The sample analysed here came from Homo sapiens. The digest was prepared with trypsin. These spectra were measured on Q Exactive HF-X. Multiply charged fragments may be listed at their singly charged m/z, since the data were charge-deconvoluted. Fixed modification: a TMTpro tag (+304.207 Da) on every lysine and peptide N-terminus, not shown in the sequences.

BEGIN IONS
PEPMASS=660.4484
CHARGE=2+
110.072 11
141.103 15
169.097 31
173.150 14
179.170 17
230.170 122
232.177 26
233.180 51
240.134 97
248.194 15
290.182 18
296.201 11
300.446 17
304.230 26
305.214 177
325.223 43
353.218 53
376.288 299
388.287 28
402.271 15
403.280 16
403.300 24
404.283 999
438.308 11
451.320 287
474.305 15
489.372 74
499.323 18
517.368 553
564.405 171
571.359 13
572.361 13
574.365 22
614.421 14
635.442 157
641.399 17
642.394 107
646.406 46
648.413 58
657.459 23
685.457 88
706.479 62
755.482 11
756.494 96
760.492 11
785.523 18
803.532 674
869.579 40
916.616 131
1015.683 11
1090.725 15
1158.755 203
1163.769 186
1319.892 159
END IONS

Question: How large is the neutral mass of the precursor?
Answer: 1318.882 Da, calculated as (m/z − 1.00728) × 2.

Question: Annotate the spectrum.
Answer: 451.32 (y1 +K), 564.41 (y2 +L), 635.44 (y3 +A), 706.48 (y4 +A), 803.53 (y5 +P), 402.27 (y5²⁺), 916.62 (y6 +I), 404.28 (b1 +V), 517.37 (b2 +I), 614.42 (b3 +P), 685.46 (b4 +A), 756.49 (b5 +A), 869.58 (b6 +L), 376.29 (a1), 489.37 (a2), 657.46 (a4), 1319.89 (precursor), 141.10 (internal-PA-CO), 169.10 (internal-PA), 240.13 (internal-PAA), 353.22 (internal-IPAA), 305.21 (tag ion)

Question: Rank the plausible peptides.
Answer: VIPAALK
Posterior probability: 0.99

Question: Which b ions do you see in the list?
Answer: b1, b2, b3, b4, b5 and b6.